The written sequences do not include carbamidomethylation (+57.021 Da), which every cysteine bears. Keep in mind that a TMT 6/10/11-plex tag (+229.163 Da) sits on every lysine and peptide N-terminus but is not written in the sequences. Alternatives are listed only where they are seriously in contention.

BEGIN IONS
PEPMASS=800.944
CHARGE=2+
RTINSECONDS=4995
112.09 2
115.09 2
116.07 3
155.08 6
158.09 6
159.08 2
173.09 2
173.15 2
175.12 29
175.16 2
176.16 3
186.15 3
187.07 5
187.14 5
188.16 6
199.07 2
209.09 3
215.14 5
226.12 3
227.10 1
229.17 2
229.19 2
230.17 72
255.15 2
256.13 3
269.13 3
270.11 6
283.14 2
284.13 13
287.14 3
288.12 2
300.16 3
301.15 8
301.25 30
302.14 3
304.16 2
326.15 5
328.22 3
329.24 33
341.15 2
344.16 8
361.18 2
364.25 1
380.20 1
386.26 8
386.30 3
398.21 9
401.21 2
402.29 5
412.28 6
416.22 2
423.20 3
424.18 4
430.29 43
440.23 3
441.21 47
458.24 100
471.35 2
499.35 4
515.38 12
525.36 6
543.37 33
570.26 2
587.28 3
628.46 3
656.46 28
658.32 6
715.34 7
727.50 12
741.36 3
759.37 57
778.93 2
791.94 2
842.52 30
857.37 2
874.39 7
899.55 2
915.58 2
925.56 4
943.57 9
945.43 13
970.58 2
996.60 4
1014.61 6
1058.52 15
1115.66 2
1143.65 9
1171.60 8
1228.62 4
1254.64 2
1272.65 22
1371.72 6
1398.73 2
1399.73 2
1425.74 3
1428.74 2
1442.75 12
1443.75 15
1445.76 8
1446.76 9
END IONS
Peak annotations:
m/z 112.09: Imm-R-NH3
m/z 155.08: int PG
m/z 158.09: y1-NH3+
m/z 159.08: int AD-CO
m/z 173.09: int TA
m/z 175.12: y1+
m/z 187.07: int AD
m/z 187.14: int TI-CO
m/z 209.09: int EP-H2O
m/z 215.14: int TI
m/z 227.10: int EP
m/z 230.17: cleaved tag
m/z 270.11: int ADT-H2O
m/z 284.13: int EPG
m/z 287.14: y2-NH3+
m/z 288.12: int ADT
m/z 300.16: int LAD
m/z 301.25: a1+
m/z 302.14: int TAE
m/z 304.16: y2+
m/z 328.22: int TIL
m/z 329.24: b1+
m/z 344.16: y3-NH3+
m/z 361.18: y3+
m/z 401.21: int LADT
m/z 402.29: a2+
m/z 412.28: b2-H2O+
m/z 430.29: b2+
m/z 440.23: y4-H2O+
m/z 441.21: y4-NH3+
m/z 458.24: y4+
m/z 515.38: a3+
m/z 525.36: b3-H2O+
m/z 543.37: b3+
m/z 570.26: y5-NH3+
m/z 587.28: y5+
m/z 628.46: a4+
m/z 656.46: b4+
m/z 658.32: y6+
m/z 727.50: b5+
m/z 741.36: y7-H2O+
m/z 759.37: y7+
m/z 791.94: p-H2O++
m/z 842.52: b6+
m/z 857.37: y8-NH3+
m/z 874.39: y8+
m/z 915.58: a7+
m/z 925.56: b7-H2O+
m/z 943.57: b7+
m/z 945.43: y9+
m/z 996.60: b8-H2O+
m/z 1014.61: b8+
m/z 1058.52: y10+
m/z 1115.66: a9+
m/z 1143.65: b9+
m/z 1171.60: y11+
m/z 1254.64: y12-H2O+
m/z 1272.65: y12+
Likeliest peptide: VTILADTAEPGER (prob. 99%)
Elemental formula: C66[13C]4H118N17[15N]O24
Calculated mass: 1599.8671 Da
Explained intensity: 82%
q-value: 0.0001
Protein's organism: Desulfitobacterium hafniense
Neutral mass: 1599.873 Da
Residues the ladder does not order: none

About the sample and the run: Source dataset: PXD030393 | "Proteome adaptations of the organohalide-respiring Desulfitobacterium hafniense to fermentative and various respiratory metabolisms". The sample derives from Desulfitobacterium hafniense DCB-2. Sample details: strain: DCB-2; material: cells; extract: OFF-Gel peptide fraction; fraction: 01. Digested with trypsin. Fragmentation by HCD; spectra measured on Orbitrap Fusion Lumos.